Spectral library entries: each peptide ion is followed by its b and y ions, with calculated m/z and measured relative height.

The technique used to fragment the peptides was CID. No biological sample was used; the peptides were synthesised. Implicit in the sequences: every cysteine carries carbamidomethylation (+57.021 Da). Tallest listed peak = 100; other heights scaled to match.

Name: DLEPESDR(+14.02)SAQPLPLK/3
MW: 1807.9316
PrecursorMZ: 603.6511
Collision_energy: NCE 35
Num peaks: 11
229.118 12 b2+
358.161 16 b3+
557.754 2 b10++
567.386 6 y5+
613.349 1 y11++
621.784 3 b11++
677.870 1 y12++
695.445 2 y6+
726.396 100 y13++
726.852 57 b13++
790.918 40 y14++

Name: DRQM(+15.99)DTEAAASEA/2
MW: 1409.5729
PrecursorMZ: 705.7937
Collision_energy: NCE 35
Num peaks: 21
219.098 5 y2+
306.130 17 y3+
377.167 16 y4+
448.204 12 y5+
482.195 3 b8++
517.714 17 b9++
519.241 12 y6+
547.229 5 b4+
553.233 82 b10++
596.749 36 b11++
648.284 8 y7+
661.270 100 b12++
662.256 12 b5+
749.331 3 y8+
763.304 5 b6+
892.346 18 b7+
963.384 26 b8+
1034.421 47 b9+
1105.458 84 b10+
1139.452 3 y11+
1192.490 27 b11+

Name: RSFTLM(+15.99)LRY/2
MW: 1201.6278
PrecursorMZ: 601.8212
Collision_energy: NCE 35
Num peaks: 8
480.255 100 y7++
492.257 6 b4+
511.284 22 b8++
605.341 22 b5+
752.376 22 b6+
812.433 11 y6+
865.460 11 b7+
1046.534 17 y8+

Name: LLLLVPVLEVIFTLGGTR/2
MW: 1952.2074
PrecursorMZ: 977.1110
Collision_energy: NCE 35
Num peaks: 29
333.188 2 y3+
340.259 4 b3+
390.210 4 y4+
453.344 5 b4+
503.294 2 y5+
552.412 18 b5+
604.341 8 y6+
649.465 2 b6+
701.409 3 y13++
748.533 2 b7+
750.943 3 y14++
751.410 12 y7+
861.617 4 b8+
864.494 10 y8+
920.569 3 y17++
963.562 4 y9+
990.660 3 b9+
1089.728 5 b10+
1092.605 9 y10+
1202.812 7 b11+
1205.689 4 y11+
1304.757 1 y12+
1349.881 4 b12+
1401.810 100 y13+
1450.928 2 b13+
1500.878 8 y14+
1564.012 2 b14+
1613.963 2 y15+
1621.034 3 b15+

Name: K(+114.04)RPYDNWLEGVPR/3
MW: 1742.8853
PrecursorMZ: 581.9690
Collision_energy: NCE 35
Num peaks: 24
272.172 12 y2+
335.698 9 y6++
371.240 6 y3+
387.698 2 b5++
399.246 4 b2+
428.262 67 y4+
428.737 13 y7++
444.720 5 b6++
485.759 2 y8++
496.299 3 b3+
537.759 60 b7++
543.272 6 y9++
557.304 100 y5+
594.301 63 b8++
659.362 97 b4+
670.388 43 y6+
673.330 5 y11++
687.333 11 b10++
736.868 18 b11++
774.389 4 b5+
785.394 2 b12++
856.468 2 y7+
888.432 5 b6+
1074.512 5 b7+

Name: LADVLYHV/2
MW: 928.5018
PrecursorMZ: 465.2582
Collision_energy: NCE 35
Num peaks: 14
185.128 30 b2+
255.145 6 y2+
300.155 17 b3+
373.198 5 y6++
399.224 25 b4+
406.719 70 b7++
418.208 34 y3+
512.308 20 b5+
531.293 41 y4+
630.361 17 y5+
675.371 5 b6+
745.388 100 y6+
812.430 16 b7+
816.425 11 y7+